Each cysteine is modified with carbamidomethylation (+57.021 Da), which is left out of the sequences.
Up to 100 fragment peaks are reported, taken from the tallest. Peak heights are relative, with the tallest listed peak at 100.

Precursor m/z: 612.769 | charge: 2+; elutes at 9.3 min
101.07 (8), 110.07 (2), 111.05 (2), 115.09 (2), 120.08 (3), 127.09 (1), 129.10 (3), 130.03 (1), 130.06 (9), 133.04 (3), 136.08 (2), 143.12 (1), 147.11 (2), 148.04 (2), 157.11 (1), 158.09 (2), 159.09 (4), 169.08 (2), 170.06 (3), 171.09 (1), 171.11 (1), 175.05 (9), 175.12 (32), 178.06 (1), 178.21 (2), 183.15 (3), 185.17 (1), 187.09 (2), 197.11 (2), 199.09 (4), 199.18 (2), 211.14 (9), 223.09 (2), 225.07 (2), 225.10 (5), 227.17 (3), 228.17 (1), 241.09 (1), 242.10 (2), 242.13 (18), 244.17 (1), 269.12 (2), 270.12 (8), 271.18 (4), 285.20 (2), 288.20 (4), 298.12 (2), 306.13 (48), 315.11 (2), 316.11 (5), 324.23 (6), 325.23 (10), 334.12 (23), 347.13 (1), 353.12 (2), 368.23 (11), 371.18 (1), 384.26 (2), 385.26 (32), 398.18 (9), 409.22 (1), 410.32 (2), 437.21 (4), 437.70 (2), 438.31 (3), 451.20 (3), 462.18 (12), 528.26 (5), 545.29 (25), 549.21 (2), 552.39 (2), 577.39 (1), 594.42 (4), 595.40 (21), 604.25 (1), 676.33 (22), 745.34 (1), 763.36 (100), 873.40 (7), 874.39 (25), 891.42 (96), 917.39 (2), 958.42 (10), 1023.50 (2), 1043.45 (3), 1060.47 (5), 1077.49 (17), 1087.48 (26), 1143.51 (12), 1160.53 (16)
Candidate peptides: {"M(+15.99)WQSMCPLR": "near certain"}
Modifications: oxidation on M1
Formula: C51H81N15O14S3
Monoisotopic mass: 1223.5250 Da
Share of listed intensity explained: 69%
Bonds covered: 8 of 8
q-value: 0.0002
Observed mass: 1223.523 Da
Stretches of unproven order: none
Ion assignments: 101.07 -> immonium Q | 133.04 -> immonium C(cam) | 157.11 -> y1-H2O+ | 158.09 -> y1-NH3+ | 159.09 -> immonium W | 175.12 -> y1+ | 183.15 -> internal-PL-CO | 211.14 -> internal-PL | 270.12 -> b2-CH4SO+ | 271.18 -> y2-NH3+ | 288.20 -> y2+ | 306.13 -> a2+ | 316.11 -> b2-H2O+ | 334.12 -> b2+ | 368.23 -> y3-NH3+ | 385.26 -> y3+ | 398.18 -> b3-CH4SO+ | 437.21 -> y7-H2O++ | 437.70 -> y7-NH3++ | 462.18 -> b3+ | 528.26 -> y4-NH3+ | 545.29 -> y4+ | 549.21 -> b4+ | 604.25 -> parent-NH3++ | 676.33 -> y5+ | 763.36 -> y6+ | 873.40 -> y7-H2O+ | 874.39 -> y7-NH3+ | 891.42 -> y7+ | 1060.47 -> y8-NH3+ | 1077.49 -> y8+

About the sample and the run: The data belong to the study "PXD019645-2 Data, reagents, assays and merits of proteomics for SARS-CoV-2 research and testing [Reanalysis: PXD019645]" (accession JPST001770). The proteins underwent trypsin digestion. The data come from Orbitrap Fusion Lumos.